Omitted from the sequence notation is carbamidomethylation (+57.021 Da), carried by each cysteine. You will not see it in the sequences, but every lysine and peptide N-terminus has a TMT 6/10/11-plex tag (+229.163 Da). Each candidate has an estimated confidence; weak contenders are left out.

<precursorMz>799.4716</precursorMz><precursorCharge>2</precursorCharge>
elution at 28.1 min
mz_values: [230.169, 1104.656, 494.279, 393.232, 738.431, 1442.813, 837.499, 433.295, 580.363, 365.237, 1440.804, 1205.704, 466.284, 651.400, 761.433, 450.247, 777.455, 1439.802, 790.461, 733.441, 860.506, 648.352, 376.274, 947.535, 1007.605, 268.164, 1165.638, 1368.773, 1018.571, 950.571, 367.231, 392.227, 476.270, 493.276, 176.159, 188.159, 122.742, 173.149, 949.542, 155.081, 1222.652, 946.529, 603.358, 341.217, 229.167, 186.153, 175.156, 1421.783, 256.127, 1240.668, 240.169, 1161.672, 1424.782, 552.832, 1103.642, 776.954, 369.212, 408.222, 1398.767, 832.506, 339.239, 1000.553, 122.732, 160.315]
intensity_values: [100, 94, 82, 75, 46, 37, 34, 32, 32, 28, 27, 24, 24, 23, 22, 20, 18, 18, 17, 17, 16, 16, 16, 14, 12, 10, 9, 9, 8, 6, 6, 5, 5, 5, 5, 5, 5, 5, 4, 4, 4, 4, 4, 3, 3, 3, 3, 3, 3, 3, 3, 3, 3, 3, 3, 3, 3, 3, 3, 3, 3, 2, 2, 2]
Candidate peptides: {"YTPGIVSAFGK": "99%"}
Mods: only the fixed ones
Chemical formula: C70[13C]8H122N14[15N]2O19
Explained intensity: 78%
Cleavages seen: 10 of 10
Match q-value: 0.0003
From protein: ATP synthase peripheral stalk subunit OSCP, mitochondrial (ATP5O, A0A8V0Y9X9)
Residues: 146-156
Protein's organism: Gallus gallus
Neutral mass: 1596.929 Da
Fragment annotation:
230.17,cleaved tag
1104.66,y9
494.28,b2
393.23,b1
738.43,y5
837.50,y6
433.30,y2
580.36,y3
365.24,a1
1205.70,y10
466.28,a2
651.40,y4
761.43,b5
790.46,precursor-H2O++
733.44,a5
860.51,b6
648.35,b4
376.27,y1
947.54,b7
1007.61,y8
268.16,int(PGI)
1165.64,b9
1018.57,b8
367.23,int(PGIV)
476.27,b2-H2O
155.08,int(PG)
1222.65,b10
603.36,y10++
256.13,int(TPG)
552.83,y9++
369.21,int(TPGI)
832.51,a6
1000.55,b8-H2O

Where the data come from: The sample was obtained from Gallus gallus. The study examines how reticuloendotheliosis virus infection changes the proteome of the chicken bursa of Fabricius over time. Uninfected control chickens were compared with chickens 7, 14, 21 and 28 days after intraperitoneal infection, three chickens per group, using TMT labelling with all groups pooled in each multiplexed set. Experimental condition: strain: specific-pathogen-free chicken; material: bursa of Fabricius; fraction: 5. Digestion of the proteins employed trypsin. Acquired on Q Exactive Plus with HCD.